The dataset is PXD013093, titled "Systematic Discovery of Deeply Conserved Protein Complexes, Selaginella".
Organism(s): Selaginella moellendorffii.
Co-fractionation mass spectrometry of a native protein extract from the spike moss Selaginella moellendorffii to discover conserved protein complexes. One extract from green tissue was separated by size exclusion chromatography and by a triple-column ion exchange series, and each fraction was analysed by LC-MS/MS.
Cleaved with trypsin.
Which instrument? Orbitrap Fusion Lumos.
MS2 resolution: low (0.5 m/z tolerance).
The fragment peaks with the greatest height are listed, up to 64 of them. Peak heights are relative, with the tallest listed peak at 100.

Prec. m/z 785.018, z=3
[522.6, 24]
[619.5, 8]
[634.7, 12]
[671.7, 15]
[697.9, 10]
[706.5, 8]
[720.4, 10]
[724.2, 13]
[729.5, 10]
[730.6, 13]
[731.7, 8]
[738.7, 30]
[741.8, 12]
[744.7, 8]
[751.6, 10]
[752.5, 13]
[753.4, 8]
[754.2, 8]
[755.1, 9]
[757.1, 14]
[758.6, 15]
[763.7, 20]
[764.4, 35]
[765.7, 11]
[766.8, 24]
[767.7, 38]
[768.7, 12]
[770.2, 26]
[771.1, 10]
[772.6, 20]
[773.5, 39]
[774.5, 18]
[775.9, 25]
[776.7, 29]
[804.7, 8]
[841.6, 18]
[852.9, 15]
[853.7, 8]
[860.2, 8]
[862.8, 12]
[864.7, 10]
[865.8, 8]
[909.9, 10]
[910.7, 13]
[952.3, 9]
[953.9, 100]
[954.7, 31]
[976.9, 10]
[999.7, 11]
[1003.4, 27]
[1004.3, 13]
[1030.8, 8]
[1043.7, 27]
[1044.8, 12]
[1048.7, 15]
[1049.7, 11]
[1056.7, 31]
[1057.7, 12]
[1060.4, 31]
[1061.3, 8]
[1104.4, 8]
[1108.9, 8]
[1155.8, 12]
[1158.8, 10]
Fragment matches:
y6: 804.7
y9 +PAA: 1043.7
y10 +D: 1158.8
y13^2 +GLM(ox): 738.7
y17^2: 953.9
y18^2 +V: 1003.4
y19^2 +N: 1060.4
b10: 1048.7
b20^2: 1104.4
y9 iso1: 1044.8
b10 iso1: 1049.7
Best match: M(ox)SNVSDLDGLM(ox)DPAAYEEHVK
Estimated probability: 99%
Other contenders: none close
Formula: C98H153N25O38S2
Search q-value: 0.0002
Order not shown by the fragments: M1-S2, S5-D8, G9-L10, P13-A15, Y16-V20